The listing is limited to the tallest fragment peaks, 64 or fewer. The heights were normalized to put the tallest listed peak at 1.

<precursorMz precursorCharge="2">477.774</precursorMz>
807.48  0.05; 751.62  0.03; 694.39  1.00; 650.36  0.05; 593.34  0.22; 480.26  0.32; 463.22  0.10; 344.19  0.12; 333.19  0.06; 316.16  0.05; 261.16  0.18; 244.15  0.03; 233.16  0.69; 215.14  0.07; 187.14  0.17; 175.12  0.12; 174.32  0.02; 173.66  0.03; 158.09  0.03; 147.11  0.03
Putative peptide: FITIFGTR - high, 99%
Mods: none | Molecular formula: C46H71N11O11 | Calculated mass: 953.5335 Da | Explained intensity: 94% | Cleavages seen: 6 of 7 | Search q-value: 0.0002 | Protein match: Annexin A5 (ANXA5, P08758) | Observed mass: 953.533 Da | Order not fixed by the main ion series: G6-T7
Explained peaks:
  694.39 y6
  233.16 a2
  480.26 y4
  593.34 y5
  261.16 b2
  187.14 internal-IT-CO
  175.12 y1
  344.19 b3-H2O
  463.22 y4-NH3
  215.14 internal-IT
  333.19 y3
  316.16 y3-NH3
  807.48 y7
  158.09 y1-NH3

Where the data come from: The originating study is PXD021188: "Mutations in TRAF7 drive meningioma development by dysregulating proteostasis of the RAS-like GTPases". Organism(s): Homo sapiens. Sample conditions: material: primary meningeal cells; extract: tryptic digest, total proteome. Digested with trypsin. Mass spectrometer used: Q Exactive HF.